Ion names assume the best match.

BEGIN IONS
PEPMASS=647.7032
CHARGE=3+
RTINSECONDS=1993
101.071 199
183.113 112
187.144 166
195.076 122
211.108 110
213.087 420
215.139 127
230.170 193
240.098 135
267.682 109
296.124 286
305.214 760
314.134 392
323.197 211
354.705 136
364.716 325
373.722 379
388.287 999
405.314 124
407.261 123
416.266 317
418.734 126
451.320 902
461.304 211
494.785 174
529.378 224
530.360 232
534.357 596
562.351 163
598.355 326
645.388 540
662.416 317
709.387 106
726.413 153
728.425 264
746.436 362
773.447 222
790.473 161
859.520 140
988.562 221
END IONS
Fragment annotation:
- y1 +K[TMTpro], 451.320
- y2 +M[Oxidation], 598.355
- y3 +Q, 726.413
- b2 +K[TMTpro]P, 530.360
- b3 +D, 645.388
- b3(2+), 323.197
- b4 +T, 746.436
- b4(2+), 373.722
- b5 +I, 859.520
- b6 +E, 988.562
- b6(2+), 494.785
- y2-CH4SO, 534.357
- y3-CH4SO, 662.416
- y3-NH3, 709.387
- y4-CH4SO, 790.473
- b4-H2O, 728.425
- b4-H2O(2+), 364.716
- a1, 405.314
- PDT-H2O internal, 296.124
- PDT internal, 314.134
- Imm-Q, 101.071
- cleaved tag, 305.214
Rank 1: K[TMTpro]PDTIEVQQM[Oxidation]K[TMTpro], 0.95
Mods: a TMTpro tag on K1, oxidation on M10 and a TMTpro tag on K11
Calculated monoisotopic mass: 1940.0898 Da
Mass error: -1.0 ppm
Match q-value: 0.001
Stretches of unproven order: K1-P2, V7-Q8

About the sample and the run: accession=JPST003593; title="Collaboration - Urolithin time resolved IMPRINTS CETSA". This sample is of Homo sapiens origin. Sample conditions: strain: HEK293; material: cells; fraction: 8. Proteolytic enzyme: trypsin. The mass spectrometer used was Q Exactive, with HCD as the fragmentation method.